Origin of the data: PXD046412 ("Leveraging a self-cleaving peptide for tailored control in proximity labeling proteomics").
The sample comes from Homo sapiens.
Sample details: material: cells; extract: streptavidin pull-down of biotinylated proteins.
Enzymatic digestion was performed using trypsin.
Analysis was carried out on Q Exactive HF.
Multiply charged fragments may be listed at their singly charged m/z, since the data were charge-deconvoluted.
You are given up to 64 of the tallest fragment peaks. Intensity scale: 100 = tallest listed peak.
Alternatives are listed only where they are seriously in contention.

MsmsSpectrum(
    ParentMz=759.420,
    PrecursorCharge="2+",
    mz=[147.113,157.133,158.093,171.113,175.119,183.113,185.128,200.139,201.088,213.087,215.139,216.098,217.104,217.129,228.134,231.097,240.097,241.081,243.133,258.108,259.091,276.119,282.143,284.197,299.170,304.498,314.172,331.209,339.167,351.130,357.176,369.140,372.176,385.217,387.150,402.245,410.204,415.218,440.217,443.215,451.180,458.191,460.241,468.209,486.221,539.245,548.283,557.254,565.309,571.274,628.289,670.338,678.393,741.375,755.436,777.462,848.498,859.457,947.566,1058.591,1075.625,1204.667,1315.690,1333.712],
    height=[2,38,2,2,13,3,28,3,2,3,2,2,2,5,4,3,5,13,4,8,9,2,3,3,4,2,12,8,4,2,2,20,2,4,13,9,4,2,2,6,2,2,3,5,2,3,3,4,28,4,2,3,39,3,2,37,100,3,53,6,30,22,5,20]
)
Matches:
1. IEEAVNAFKELVR (fairly confident)
Modified residues: none | Monoisotopic mass: 1516.8249 Da | Explained intensity: 11% | Bonds covered: 4 of 12 | Source protein: Aspartyl/asparaginyl beta-hydroxylase (ASPH, Q12797) | Position in protein: 357-369 | Precursor neutral mass: 1516.825 Da
Identified fragments: y1-NH3 158.093, y1 175.119, a2 215.139, b2 243.133, b3 372.176, a4 415.218, b4 443.215, y9-NH3 1058.591, y9 1075.625